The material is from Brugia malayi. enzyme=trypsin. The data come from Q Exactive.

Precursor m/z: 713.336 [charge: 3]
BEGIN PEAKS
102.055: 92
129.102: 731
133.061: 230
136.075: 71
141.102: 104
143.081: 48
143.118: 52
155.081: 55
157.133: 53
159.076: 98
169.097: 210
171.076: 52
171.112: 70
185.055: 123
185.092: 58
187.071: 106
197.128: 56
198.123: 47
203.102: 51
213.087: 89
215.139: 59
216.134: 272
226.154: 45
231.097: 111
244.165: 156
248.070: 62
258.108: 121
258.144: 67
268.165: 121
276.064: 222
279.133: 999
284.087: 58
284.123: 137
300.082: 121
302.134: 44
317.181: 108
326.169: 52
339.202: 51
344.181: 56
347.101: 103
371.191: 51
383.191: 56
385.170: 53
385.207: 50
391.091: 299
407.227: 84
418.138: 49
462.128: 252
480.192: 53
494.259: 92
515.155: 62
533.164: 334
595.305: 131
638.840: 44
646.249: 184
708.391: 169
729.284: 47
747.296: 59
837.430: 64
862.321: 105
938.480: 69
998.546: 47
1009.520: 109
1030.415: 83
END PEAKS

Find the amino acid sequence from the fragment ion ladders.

Precursor (3+) at m/z 713.336: neutral mass 2136.986 Da.

We read the y series from the C-terminus, starting from water plus a proton (19.018):
y2 279.133: +260.115 = a gap (could be L/I + M(+15.99), or P + Y, in either order)
y3 407.227: +128.094 = K
y4 494.259: +87.032 = S
y5 595.305: +101.046 = T
y6 708.391: +113.086 = L/I
y7 837.430: +129.039 = E
y8 938.480: +101.050 = T
y9 1009.520: +71.040 = A
MH+ minus the last y ion: 1128.47 = a gap, left open

b series, read from the N-terminus, beginning at a proton (1.007):
b2 276.064: +275.057 = a gap (could be C(+57.02) + D, in either order)
b3 391.091: +115.027 = D
b4 462.128: +71.037 = A
b5 533.164: +71.036 = A
b6 646.249: +113.085 = L/I
b7 747.296: +101.047 = T
b8 862.321: +115.025 = D
b10 1030.415: +168.094 = a gap (could be A + P, in either order)

From b 1030.415, y 1009.520 and the neutral mass: 99.07 = V

Partial sequence: <gap 275.057>DAALTD<gap 168.094>VATELTSK<gap 260.115>. Each L may be isoleucine.

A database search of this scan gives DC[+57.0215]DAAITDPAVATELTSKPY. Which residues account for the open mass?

- DC[+57.0215]: calculated 275.058, observed 275.057
- PA: calculated 168.090, observed 168.094
- PY: calculated 260.116, observed 260.115
Calculated mass 2136.989 Da; observed 2136.986 Da.

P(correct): 99%
Interpreted peaks: 102.055 -> Imm-E | 136.075 -> Imm-Y | 141.102 -> internal PA-CO | 143.081 -> internal AA | 143.118 -> internal AV-CO | 159.076 -> internal DA-CO | 169.097 -> internal PA | 171.112 -> internal AV | 185.092 -> internal DP-CO | 187.071 -> internal DA | 197.128 -> internal IT-H2O | 198.123 -> internal SK-H2O | 203.102 -> internal TE-CO | 213.087 -> internal DP | 215.139 -> internal IT | 216.134 -> internal SK | 226.154 -> internal KP | 231.097 -> internal TE | 248.070 -> a2 | 258.108 -> internal DAA | 268.165 -> internal PAV | 276.064 -> b2 | 279.133 -> y2 | 284.123 -> internal DPA | 302.134 -> internal ATE | 317.181 -> internal TSK | 326.169 -> internal TEL-H2O | 339.202 -> internal PAVA | 344.181 -> internal TEL | 347.101 -> internal C[+57.0215]DA | 371.191 -> internal DAAI | 383.191 -> internal DPAV | 385.170 -> internal TDPA | 391.091 -> b3 | 407.227 -> y3 | 418.138 -> internal C[+57.0215]DAA | 462.128 -> b4 | 494.259 -> y4 | 515.155 -> b5-H2O | 533.164 -> b5 | 595.305 -> y5 | 638.840 -> y12 2+ | 646.249 -> b6 | 708.391 -> y6 | 729.284 -> b7-H2O | 747.296 -> b7 | 837.430 -> y7 | 862.321 -> b8 | 938.480 -> y8 | 1009.520 -> y9 | 1030.415 -> b10